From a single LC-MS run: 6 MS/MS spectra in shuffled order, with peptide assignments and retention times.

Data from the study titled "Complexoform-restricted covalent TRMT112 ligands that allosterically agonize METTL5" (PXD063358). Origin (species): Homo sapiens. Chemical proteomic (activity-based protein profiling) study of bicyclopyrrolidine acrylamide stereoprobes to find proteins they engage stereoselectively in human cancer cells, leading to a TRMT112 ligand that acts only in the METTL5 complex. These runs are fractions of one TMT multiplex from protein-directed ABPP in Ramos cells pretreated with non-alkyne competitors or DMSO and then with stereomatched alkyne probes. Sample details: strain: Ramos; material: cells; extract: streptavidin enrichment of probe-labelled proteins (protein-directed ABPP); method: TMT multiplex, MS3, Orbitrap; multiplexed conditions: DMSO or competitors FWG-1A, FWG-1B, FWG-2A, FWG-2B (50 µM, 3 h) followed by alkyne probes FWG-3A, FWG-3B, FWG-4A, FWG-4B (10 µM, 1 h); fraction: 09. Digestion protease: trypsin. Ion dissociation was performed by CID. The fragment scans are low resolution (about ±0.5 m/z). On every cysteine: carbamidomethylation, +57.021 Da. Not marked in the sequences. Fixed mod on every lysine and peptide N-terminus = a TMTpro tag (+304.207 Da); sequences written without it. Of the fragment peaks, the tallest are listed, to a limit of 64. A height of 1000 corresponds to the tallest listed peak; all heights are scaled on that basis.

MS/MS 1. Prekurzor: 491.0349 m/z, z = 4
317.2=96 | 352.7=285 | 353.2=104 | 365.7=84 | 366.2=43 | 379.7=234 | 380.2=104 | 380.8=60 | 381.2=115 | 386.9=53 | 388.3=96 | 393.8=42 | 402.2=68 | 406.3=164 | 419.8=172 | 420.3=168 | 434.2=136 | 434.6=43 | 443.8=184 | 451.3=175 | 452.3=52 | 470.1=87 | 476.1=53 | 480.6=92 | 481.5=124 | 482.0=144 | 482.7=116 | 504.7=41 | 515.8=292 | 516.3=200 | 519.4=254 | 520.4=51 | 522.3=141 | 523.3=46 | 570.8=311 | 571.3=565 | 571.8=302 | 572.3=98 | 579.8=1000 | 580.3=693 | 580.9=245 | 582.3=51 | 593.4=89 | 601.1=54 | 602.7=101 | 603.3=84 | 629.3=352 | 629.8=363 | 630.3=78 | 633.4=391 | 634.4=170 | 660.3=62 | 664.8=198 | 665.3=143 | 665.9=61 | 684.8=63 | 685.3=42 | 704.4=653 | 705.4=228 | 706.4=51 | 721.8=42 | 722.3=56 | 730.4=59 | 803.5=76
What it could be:
1. TLNAVQYHHAAK	0.99
Ion assignments:
579.8  y7++
704.4  b4+
633.4  b3+
629.8  y8++
515.8  y6++
519.4  b2+ or y11+++
705.4  b4+ 13C
664.8  y9++
451.3  y1+
634.4  b3+ 13C
406.3  b1+
522.3  y2+
434.2  y5++ or y1-NH3+
593.4  y3+
803.5  b5+
684.8  b9++
730.4  y4+
452.3  y1+ 13C
523.3  y2+ 13C
721.8  y10++
RT (min): 21.9

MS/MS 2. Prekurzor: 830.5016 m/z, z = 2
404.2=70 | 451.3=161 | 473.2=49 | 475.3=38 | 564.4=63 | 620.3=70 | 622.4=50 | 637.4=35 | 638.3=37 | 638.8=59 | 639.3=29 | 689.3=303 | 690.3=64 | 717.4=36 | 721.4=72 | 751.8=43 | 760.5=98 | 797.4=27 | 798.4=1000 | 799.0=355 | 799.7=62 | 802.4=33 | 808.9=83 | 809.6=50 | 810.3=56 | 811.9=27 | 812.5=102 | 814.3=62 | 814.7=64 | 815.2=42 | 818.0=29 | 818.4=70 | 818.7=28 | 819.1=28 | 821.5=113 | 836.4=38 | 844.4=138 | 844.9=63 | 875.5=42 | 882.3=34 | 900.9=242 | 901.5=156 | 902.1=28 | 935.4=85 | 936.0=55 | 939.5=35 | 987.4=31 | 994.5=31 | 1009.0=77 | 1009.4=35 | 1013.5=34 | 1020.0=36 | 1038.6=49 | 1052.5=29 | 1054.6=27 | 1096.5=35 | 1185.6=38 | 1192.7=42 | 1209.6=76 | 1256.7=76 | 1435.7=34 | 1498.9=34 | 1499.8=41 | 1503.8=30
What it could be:
1. VAFVDM(ox)LLK	0.99
Ion assignments:
451.3  y1+
821.5  precursor-H2O++
1256.7  y8+
1209.6  b8+
721.4  b4+
818.4  b5-H2O+
404.2  b1+
564.4  y2+
622.4  b3+
1038.6  y6+
1185.6  y7+
475.3  b2+
836.4  b5+
939.5  y5+
1096.5  b7+
RT (min): 118.9

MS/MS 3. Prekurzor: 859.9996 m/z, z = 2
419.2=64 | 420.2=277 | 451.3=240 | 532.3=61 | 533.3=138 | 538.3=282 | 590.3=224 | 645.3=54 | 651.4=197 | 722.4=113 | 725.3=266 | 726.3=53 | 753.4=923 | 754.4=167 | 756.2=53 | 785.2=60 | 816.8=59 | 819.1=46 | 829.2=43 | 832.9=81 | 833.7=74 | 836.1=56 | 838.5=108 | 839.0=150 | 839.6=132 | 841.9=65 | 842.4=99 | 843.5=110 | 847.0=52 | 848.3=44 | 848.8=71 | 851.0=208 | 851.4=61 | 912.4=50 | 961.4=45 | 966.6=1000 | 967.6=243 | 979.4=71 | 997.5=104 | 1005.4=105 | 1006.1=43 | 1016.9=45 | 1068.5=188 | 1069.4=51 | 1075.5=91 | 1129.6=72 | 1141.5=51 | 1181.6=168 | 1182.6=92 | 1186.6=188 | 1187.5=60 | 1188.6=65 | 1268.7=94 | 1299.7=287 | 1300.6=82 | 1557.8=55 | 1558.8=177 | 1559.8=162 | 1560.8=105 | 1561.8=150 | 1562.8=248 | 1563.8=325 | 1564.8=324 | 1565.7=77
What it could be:
1. DLGYPFALSK	0.99
Ion assignments:
966.6  y6+
753.4  b4+
1299.7  y9+
538.3  y2+
420.2  b1+
725.3  a4+
967.6  y6+ 13C
451.3  y1+
590.3  b3+
851.0  precursor-H2O++
651.4  y3+
1068.5  b7+
1186.6  y8+
1181.6  b8+
754.4  b4+ 13C
533.3  b2+
722.4  y4+
997.5  b6+
1268.7  b9+
1182.6  b8+ 13C
1300.6  y9+ 13C
1129.6  y7+
979.4  b6-H2O+
1187.5  y8+ 13C
1069.4  b7+ 13C
RT (min): 96.6

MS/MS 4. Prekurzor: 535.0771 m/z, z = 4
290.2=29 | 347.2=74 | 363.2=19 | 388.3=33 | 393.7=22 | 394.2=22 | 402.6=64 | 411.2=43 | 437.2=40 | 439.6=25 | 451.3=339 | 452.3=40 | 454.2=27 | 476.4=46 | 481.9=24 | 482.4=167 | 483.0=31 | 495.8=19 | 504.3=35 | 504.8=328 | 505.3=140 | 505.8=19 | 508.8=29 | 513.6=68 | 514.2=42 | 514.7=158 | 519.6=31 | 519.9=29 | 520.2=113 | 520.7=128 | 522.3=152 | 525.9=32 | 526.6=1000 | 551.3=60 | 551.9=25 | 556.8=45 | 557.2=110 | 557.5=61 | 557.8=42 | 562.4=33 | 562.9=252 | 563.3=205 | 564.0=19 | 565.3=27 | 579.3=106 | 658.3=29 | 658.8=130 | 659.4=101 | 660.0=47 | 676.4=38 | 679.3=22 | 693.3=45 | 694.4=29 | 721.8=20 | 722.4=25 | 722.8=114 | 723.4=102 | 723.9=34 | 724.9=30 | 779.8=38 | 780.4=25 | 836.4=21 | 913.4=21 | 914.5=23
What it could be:
1. KVATPPNQNQK	0.99
Ion assignments:
451.3  y1+
504.8  b4++
658.8  b7++
722.8  b8++
579.3  y2+
693.3  y3+
452.3  y1+ 13C
RT (min): 23.2

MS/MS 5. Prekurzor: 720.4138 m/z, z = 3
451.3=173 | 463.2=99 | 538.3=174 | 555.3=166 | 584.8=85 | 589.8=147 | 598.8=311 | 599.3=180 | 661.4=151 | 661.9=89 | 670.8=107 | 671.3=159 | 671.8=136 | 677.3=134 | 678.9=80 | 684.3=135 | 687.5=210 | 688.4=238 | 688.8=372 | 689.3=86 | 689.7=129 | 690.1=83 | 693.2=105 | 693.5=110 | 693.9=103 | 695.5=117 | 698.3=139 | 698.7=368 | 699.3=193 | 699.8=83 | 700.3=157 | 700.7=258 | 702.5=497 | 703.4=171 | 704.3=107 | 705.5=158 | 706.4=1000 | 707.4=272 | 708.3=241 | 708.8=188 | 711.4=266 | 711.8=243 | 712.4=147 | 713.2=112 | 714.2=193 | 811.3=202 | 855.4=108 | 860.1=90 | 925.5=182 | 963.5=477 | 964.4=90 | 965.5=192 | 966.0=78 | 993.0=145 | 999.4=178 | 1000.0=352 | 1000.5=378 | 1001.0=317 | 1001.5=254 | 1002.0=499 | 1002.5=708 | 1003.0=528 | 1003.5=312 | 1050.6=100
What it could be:
1. SKTPSSPCPASK	0.99
Ion assignments:
706.4  y4+
963.5  y6+
598.8  b6++
707.4  y4+ 13C
925.5  b3+
538.3  y2+
451.3  y1+
555.3  b5++
1050.6  y7+
964.4  y6+ 13C
RT (min): 22.9

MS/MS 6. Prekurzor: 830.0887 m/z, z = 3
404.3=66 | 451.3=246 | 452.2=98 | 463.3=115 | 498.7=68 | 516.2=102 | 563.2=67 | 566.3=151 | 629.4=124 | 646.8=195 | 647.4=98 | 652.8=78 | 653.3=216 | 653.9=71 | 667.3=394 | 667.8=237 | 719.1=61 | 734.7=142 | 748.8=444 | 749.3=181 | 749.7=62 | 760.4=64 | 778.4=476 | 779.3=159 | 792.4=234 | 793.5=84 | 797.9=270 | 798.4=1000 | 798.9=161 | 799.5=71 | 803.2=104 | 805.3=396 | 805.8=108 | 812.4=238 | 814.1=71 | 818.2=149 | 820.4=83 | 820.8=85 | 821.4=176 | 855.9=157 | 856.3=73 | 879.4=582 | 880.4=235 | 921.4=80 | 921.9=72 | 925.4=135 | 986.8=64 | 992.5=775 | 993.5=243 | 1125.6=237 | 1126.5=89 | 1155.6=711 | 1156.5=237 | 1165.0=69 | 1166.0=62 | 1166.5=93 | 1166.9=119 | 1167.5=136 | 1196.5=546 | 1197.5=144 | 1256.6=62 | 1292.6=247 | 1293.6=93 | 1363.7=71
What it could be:
1. FNPDFAEAHYLSYLNNLR	0.99
Ion assignments:
992.5  y8+
1155.6  y9+
879.4  y7+
1196.5  b8+
778.4  b4+
748.8  b10++
805.3  b11++
667.3  b9++
1292.6  y10+
993.5  y8+ 13C
1156.5  y9+ 13C
1125.6  b7+
880.4  y7+ 13C
792.4  y6+
646.8  y10++
779.3  b4+ 13C
855.9  y14++
566.3  b2+
1197.5  b8+ 13C
925.4  b5+
629.4  y5+
516.2  y4+
1293.6  y10+ 13C
1126.5  b7+ 13C
793.5  y6+ 13C
921.4  b13-H2O++
1363.7  y11+
563.2  b7++
760.4  b4-H2O+
986.8  b14++
RT (min): 117.9